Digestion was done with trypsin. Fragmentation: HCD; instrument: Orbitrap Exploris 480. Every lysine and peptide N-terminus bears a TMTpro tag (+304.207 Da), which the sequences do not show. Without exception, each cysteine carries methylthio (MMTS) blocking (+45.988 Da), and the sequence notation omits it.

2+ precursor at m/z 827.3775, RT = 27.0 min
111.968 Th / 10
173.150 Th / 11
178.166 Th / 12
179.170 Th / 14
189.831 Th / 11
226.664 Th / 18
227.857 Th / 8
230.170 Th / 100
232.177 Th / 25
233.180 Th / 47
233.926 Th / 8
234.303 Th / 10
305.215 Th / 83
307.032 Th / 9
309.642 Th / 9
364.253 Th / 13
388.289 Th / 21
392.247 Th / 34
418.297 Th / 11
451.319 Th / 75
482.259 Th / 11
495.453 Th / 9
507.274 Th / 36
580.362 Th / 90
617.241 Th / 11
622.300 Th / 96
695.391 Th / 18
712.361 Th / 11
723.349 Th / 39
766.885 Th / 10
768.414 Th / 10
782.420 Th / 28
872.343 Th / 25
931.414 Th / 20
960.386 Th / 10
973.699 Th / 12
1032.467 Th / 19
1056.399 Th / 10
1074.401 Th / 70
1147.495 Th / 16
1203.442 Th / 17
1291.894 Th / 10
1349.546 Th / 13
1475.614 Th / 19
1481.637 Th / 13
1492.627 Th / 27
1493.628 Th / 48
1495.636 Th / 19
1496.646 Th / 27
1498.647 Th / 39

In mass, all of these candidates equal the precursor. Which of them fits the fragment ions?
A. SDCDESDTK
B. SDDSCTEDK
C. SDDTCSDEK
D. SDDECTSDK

(C)

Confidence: firm, 99%
Fragment matches: b3 = 622.30, y2 = 580.36, intact tag = 305.22, y1 = 451.32, b7 = 1074.40, b4 = 723.35, b2 = 507.27, b1 = 392.25, y4 = 782.42, b5 = 872.34, y5 = 931.41, y6 = 1032.47, y3 = 695.39, b8 = 1203.44, y7 = 1147.50, a1 = 364.25, b7-H2O = 1056.40